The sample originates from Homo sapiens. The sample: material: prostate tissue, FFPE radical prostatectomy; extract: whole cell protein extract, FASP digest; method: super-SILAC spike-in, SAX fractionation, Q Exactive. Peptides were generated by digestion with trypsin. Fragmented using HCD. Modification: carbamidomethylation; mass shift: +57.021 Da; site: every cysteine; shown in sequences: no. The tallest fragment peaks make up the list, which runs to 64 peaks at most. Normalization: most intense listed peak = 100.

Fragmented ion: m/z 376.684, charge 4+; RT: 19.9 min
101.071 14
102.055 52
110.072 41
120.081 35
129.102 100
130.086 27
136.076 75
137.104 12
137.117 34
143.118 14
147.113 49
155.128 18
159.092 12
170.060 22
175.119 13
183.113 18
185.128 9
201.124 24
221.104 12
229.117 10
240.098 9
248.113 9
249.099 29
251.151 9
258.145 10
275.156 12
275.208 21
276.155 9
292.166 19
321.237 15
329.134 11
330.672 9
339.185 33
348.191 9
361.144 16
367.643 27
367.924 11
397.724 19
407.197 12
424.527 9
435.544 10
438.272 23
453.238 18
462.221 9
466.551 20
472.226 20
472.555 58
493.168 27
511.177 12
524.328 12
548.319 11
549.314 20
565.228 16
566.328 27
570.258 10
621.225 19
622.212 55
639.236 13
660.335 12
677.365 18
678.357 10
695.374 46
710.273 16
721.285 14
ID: AQHEDQ[Deamidated]VEQYKK (confidence 0.50); AQ[Deamidated]HEDQVEQYKK (confidence 0.45)
Source protein: Prelamin-A/C (LMNA, P02545); Species: Homo sapiens
Peak identities (best match):
  147.113 y1
  275.208 y2
  438.272 y3
  566.328 y4
  695.374 y5
  348.191 y5++
  397.724 y6++
  435.544 y10+++
  710.273 b6
  129.102 y1-H2O
  130.086 y1-NH3
  548.319 y4-H2O
  275.156 y4-NH3++
  677.365 y5-H2O
  339.185 y5-H2O++
  453.238 y7-H2O++
  511.177 int. HEDQ[Deamidated]
  101.071 imm Q
  102.055 imm E
  110.072 imm H
  136.076 imm Y